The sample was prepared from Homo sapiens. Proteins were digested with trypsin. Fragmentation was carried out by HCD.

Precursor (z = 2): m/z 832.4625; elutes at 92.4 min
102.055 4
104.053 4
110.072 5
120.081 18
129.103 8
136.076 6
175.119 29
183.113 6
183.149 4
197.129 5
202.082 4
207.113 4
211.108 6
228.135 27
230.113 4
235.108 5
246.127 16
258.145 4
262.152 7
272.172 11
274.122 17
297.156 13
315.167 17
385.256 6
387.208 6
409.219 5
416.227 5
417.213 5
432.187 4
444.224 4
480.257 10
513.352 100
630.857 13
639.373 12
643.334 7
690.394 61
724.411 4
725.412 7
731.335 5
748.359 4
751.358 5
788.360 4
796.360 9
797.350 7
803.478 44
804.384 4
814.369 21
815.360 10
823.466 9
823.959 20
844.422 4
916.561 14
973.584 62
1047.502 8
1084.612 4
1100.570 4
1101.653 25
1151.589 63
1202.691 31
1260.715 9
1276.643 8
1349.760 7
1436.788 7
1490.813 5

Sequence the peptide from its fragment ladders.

Since the precursor at m/z 832.4625 has charge 2+, its neutral mass is 1662.910 Da.

The y-ion series, read from the C-terminus, with a start of 19.018 (water plus a proton):
y1 175.119: +156.101 = R
y2 262.152: +87.033 = S
y3 409.219: +147.067 = F
y4 480.257: +71.038 = A
y6 690.394: +210.137 = tentatively L/I + P, order unknown
y7 803.478: +113.084 = L/I
y8 916.561: +113.083 = L/I
y9 973.584: +57.023 = G
y10 1101.653: +128.069 = Q
y11 1202.691: +101.038 = T
y12 1349.760: +147.069 = F
y13 1436.788: +87.028 = S
From: last y ion; to: whole peptide (MH+); difference: 227.13 = tentatively A + R, or L/I + N, or Q + V, order unknown

b series, read from the N-terminus, starting from a proton (1.007):
b2 228.135: +227.128 = tentatively A + R, or L/I + N, or Q + V, order unknown
b3 315.167: +87.032 = S
b ion 748.359: +433.192 = an unread stretch

These steps get as far as (227.128 Da)SFTQGLL(210.137 Da)AFSR, leaving the gaps open. Mass does not tell L from I, so L stands for either.

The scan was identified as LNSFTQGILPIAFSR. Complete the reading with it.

227.128 = LN (calculated 227.127)
210.137 = PI (calculated 210.137)
Its calculated mass is 1662.909 Da, and the precursor gives 1662.910.

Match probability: 99%
Fragment matches:
- immonium F, 120.081
- y1, 175.119
- NS internal, 202.082
- SF-CO internal, 207.113
- b2-NH3, 211.108
- b2, 228.135
- TQ internal, 230.113
- SF internal, 235.108
- y2, 262.152
- b3-H2O, 297.156
- b3, 315.167
- y3, 409.219
- b4-H2O, 444.224
- y4, 480.257
- y6, 690.394
- b7-NH3, 731.335
- b7, 748.359
- y7, 803.478
- b8-NH3, 844.422
- y8, 916.561
- y9, 973.584
- y10-NH3, 1084.612
- y10, 1101.653
- y11, 1202.691
- y12, 1349.760
- y13, 1436.788